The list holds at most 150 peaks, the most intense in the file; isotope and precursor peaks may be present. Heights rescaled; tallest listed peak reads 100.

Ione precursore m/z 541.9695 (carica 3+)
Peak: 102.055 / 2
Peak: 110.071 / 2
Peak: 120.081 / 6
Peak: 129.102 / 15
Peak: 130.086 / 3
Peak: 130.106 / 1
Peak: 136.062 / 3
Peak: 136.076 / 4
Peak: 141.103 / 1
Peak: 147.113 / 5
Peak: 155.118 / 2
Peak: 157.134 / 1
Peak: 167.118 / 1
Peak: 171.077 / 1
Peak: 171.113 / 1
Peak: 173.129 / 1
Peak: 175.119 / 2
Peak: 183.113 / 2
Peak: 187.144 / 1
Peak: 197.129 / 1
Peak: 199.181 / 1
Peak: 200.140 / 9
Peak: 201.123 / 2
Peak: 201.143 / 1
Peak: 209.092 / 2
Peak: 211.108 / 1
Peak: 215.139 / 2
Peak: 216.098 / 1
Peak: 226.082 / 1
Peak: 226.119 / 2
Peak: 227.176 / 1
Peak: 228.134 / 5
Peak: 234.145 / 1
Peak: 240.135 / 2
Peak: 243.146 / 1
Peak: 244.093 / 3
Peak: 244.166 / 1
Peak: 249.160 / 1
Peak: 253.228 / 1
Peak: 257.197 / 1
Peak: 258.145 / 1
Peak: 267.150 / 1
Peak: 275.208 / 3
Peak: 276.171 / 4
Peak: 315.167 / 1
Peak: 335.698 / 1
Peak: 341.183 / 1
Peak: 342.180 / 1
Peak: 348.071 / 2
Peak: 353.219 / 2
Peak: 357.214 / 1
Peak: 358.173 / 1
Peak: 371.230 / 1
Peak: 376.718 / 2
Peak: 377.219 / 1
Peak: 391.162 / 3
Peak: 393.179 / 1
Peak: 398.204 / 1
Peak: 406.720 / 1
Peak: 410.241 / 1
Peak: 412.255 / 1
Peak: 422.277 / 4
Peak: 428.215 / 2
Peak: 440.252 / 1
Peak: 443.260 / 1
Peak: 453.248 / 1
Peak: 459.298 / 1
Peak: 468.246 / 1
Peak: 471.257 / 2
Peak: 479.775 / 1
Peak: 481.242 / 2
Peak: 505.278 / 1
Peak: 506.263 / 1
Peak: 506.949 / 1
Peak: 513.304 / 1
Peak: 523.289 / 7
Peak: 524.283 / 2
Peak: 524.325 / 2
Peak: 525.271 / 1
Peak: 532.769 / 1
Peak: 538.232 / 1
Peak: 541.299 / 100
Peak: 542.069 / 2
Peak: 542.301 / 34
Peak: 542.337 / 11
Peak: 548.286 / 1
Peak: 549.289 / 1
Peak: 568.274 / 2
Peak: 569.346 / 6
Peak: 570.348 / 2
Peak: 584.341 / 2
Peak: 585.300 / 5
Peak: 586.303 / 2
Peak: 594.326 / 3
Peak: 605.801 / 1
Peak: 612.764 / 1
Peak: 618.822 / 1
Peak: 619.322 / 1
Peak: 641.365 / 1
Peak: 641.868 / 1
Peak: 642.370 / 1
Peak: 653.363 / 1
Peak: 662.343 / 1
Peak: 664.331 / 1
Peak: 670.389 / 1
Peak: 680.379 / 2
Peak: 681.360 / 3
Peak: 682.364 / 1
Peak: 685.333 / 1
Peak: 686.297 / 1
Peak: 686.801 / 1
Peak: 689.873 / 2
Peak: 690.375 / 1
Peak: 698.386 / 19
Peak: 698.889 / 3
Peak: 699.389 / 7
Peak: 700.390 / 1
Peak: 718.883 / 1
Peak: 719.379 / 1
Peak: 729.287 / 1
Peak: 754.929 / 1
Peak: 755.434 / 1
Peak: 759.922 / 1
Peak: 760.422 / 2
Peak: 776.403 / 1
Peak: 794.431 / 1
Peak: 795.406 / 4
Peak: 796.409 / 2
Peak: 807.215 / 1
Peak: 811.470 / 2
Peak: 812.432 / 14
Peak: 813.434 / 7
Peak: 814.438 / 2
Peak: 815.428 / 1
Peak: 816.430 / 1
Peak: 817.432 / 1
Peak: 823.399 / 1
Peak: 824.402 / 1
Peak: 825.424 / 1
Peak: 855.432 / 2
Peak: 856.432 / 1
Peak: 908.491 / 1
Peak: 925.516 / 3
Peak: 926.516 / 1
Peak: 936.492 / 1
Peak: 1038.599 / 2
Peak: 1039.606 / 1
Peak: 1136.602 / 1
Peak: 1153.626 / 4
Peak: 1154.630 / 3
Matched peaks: imm. E = 102.055; imm. F = 120.081; y(1)-H2O = 129.102; y(1)-NH3 = 130.086; y(1)-H2O M+1 = 130.106; y(1) = 147.113; internal-LI-CO = 199.181; a(2) = 200.140; a(2) M+1 = 201.143; b(2)-NH3 = 211.108; internal-NE-CO = 216.098; internal-NE-H2O = 226.082; internal-LI = 227.176; b(2) = 228.134; internal-NK = 243.146; internal-NE = 244.093; y(2)-H2O = 257.197; y(2) = 275.208; internal-FK = 276.171; b(6)-NH3²⁺ = 341.183; b(3) = 342.180; internal-KDL = 357.214; internal-NKD = 358.173; internal-NEF = 391.162; y(6)-NH3²⁺ = 398.204; y(6)²⁺ = 406.720; y(3) = 422.277; b(4)-NH3 = 453.248; internal-LNKD = 471.257; internal-NEFF = 538.232; b(5)-NH3 = 568.274; y(4) = 569.346; y(4) M+1 = 570.348; b(5) = 585.300; b(5) M+1 = 586.303; y(10)²⁺ = 641.365; y(10)²⁺ M+1 = 641.868; y(10)²⁺ M+2 = 642.370; a(6) = 670.389; b(6)-H2O = 680.379; b(6)-NH3 = 681.360; b(6)-NH3 M+1 = 682.364; y(11)-NH3²⁺ = 689.873; y(11)-NH3²⁺ M+1 = 690.375; b(6) = 698.386; b(6) M+1 = 699.389; b(6) M+2 = 700.390; y(12)²⁺ = 754.929; y(12)²⁺ M+1 = 755.434; y(6)-NH3 = 795.406; y(6)-NH3 M+1 = 796.409; b(7) = 811.470; y(6) = 812.432; y(6) M+1 = 813.434; y(6) M+2 = 814.438; b(8)-NH3 = 908.491; b(8) = 925.516; b(8) M+1 = 926.516; y(8) = 1038.599; y(8) M+1 = 1039.606; y(9)-NH3 = 1136.602; y(9) = 1153.626; y(9) M+1 = 1154.630
Leading candidate: NLNKDLINEFFKK via the M+1 peak
Assignment confidence: 0.90
PTMs: none
Elemental formula: C75H119N19O21
Monoisotopic mass: 1621.8828 Da
Backbone bonds with an ion: 12 of 12

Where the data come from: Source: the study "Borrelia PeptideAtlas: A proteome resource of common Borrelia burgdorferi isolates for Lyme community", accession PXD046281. Origin (species): Borreliella burgdorferi.